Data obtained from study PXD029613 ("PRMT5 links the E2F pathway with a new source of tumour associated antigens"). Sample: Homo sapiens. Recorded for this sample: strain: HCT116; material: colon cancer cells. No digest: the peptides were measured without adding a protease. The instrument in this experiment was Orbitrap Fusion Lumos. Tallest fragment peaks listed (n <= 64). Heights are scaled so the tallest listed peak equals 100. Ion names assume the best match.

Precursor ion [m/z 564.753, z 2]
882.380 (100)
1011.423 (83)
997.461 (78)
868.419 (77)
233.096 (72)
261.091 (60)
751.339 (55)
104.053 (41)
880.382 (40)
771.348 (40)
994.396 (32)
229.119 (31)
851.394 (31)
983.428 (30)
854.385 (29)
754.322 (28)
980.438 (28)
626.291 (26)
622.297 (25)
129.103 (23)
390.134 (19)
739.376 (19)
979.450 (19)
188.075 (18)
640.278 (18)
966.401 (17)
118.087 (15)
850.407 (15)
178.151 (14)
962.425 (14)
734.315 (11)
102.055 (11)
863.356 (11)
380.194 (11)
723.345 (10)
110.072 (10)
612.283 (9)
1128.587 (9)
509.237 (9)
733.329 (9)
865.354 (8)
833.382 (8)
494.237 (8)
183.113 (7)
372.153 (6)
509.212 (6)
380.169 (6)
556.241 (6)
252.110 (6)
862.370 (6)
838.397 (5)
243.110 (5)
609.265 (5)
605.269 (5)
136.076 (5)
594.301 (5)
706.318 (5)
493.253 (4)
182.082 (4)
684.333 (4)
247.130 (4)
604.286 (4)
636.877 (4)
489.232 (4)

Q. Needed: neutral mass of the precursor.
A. Using (m/z − 1.00728) × 2, the mass is 1127.491 Da.

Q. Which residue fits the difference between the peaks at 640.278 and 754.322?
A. The two peaks differ by 114.044; this matches asparagine (N), residue mass 114.043.

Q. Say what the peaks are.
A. y1 118.087 | y2 247.130 | y4 489.232 | y5 626.291 | y6 739.376 | y7 868.419 | y8 997.461 | b2 261.091 | b3 390.134 | b5 640.278 | b6 754.322 | b7 882.380 | b8 1011.423 | y2-H2O 229.119 | y5-NH3 609.265 | y7-H2O 850.407 | y7-NH3 851.394 | y8-H2O 979.450 | y8-NH3 980.438 | b7-NH3 865.354 | b8-NH3 994.396 | a2 233.096 | a5 612.283 | a7 854.385 | a8 983.428 | precursor-NH3²⁺ 556.241 | internal-NQ 243.110 | internal-HN 252.110 | internal-NQE 372.153 | internal-HNQ 380.169 | internal-ELH 380.194 | internal-LHNQ 493.253 | internal-ELHN 494.237 | internal-HNQE 509.212 | internal-EELH 509.237 | Imm-E 102.055 | Imm-M 104.053 | Imm-H 110.072

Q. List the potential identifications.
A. MEELHNQEV
Chance of being right: 0.99
Not ruled out: none in contention